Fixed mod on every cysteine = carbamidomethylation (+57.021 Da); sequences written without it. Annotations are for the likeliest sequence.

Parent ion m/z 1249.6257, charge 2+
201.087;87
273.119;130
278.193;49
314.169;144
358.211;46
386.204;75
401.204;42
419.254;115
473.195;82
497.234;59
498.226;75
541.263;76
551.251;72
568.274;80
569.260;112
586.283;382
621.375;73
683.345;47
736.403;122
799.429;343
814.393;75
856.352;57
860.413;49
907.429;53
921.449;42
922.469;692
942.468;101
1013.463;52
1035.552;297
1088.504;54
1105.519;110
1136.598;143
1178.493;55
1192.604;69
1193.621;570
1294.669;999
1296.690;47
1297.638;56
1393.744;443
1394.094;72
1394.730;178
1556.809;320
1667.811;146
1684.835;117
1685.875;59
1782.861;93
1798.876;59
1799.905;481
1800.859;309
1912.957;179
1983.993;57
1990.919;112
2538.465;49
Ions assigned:
621.375  y5
736.403  y6
922.469  y8
1035.552  y9
1136.598  y10
1193.621  y11
1294.669  y12
1393.744  y13
1556.809  y14
1799.905  y16
1912.957  y17
1983.993  y18
201.087  b2
314.169  b3
401.204  b4
586.283  b6
814.393  b8
1105.519  b10
1782.861  y16-NH3
497.234  b5-H2O
498.226  b5-NH3
568.274  b6-H2O
569.260  b6-NH3
273.119  int SNA
386.204  int ISNA
Top candidate: AEISNAIDQYVTGTIGEDEDLIK[Label:2H(4)] (prob. 99%)
Mods: a SILAC label on K23 | Chemical formula: C107H168[2H]4N26O42 | Calculated mass: 2497.2374 Da | Precursor error: -0.2 ppm | Cleavages seen: 16 of 22 | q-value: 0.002 | Protein: Bifunctional purine biosynthesis protein ATIC (ATIC, P31939) | Protein positions: 485-507 | Species: Homo sapiens | Neutral mass: 2497.237 Da | Order not fixed by the main ion series: A1-E2, G16-E17, E19-K23

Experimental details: The sample was obtained from Homo sapiens. SDS/TCEP lysis, SP3 digestion with Lys-C/trypsin, TiO2 then Fe-NTA phosphopeptide enrichment, high-pH C18 fractionation into 12 concatenated fractions; SILAC (light/medium/heavy) analysed on Q Exactive HF-X. Enzymatic digestion was performed using trypsin. The instrument used was Q Exactive HF-X. Multiply charged fragments may be listed at their singly charged m/z, since the data were charge-deconvoluted.